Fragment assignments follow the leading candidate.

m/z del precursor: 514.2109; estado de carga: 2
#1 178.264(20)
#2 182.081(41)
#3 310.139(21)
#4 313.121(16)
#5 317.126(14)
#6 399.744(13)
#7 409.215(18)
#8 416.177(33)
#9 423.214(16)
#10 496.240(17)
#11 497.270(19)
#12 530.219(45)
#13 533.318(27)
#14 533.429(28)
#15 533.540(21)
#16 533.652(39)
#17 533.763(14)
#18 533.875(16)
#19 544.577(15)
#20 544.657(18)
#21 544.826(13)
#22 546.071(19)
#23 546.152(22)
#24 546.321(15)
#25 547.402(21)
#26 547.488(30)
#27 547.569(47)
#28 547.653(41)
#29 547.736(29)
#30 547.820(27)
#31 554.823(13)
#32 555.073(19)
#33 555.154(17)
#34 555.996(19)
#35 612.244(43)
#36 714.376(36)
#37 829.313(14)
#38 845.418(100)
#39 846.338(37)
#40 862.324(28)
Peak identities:
* 182.081 = y1 +Y
* 310.139 = y2 +Q
* 612.244 = y5 +NGM
* 416.177 = b5
* 530.219 = b6 +N
* 846.338 = b9 +GMQ
* 829.313 = b9-17
* 317.126 = GMQ internal
Possible peptides:
* ASDAANGMQY: highly likely
Modified residues: none
Elemental formula: C41H62N12O17S
Precursor mass error: -0.4 ppm
Matched intensity: 24%
Backbone bonds with an ion: 4 of 9
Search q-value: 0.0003
From protein: Tyrosine-protein kinase receptor Tie-1 (TIE1, P35590)
Position in protein: 960-969
Residues the ladder does not order: A1-A5, G7-M8

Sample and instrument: The origin of the sample is Homo sapiens. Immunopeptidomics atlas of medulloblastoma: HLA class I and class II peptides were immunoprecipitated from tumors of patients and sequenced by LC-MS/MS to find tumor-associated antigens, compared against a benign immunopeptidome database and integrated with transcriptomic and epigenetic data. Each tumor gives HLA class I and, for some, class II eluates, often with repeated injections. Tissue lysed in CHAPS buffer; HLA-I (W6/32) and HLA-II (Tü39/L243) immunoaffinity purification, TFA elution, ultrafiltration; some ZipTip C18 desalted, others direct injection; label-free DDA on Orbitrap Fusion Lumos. Recorded for this sample: material: brain tumor tissue; clinical group: medulloblastoma; extract: HLA class I immunoprecipitation (W6/32). A protease was not used on the sample before the peptides were measured. The instrument in this experiment was Orbitrap Fusion Lumos; ions were fragmented by CID.